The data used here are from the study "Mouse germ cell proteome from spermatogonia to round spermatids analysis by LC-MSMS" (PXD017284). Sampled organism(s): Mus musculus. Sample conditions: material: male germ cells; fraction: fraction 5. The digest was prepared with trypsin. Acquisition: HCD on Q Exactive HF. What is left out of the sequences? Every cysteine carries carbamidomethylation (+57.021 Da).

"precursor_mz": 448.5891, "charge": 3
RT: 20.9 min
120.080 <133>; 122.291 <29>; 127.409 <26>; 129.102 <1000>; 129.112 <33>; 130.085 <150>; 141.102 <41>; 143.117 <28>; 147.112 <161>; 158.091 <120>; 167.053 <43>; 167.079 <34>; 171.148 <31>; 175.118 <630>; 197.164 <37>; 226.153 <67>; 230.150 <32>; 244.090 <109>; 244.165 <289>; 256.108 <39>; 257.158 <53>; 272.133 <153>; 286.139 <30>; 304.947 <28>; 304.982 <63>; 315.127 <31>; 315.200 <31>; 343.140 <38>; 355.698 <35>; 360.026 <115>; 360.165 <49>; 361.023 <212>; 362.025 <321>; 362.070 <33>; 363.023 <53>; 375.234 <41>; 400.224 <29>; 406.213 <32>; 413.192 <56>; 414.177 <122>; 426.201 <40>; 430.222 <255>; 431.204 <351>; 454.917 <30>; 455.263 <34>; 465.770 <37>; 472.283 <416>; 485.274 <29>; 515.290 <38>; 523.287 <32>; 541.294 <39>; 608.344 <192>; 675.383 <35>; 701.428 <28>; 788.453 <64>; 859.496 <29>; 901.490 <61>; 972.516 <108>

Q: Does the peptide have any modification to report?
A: None to report.

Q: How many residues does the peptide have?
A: 13 residues long.

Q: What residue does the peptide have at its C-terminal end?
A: Arginine, R.

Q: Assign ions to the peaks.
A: y1 +R = 175.118; y3 +SI = 375.234; y4 +P = 472.283; y6 +TK = 701.428; y7 +S = 788.453; y8 +A = 859.496; y9++ +A = 465.770; y10++ +D = 523.287; y12++ +LG = 608.344; b5 = 485.274; y1-NH3 = 158.091; y4-NH3 = 455.263; b3-H2O++ = 141.102; internal GDA = 244.090; internal LGD = 286.139; internal GDAA = 315.127; Imm-R = 129.112

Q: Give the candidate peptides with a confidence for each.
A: KLGDAASTKPSIR
Chance of being right: 99%

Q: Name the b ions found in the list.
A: b5.

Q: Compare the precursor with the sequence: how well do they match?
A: From the calculated m/z, 448.5929, an error of -8.5 ppm follows.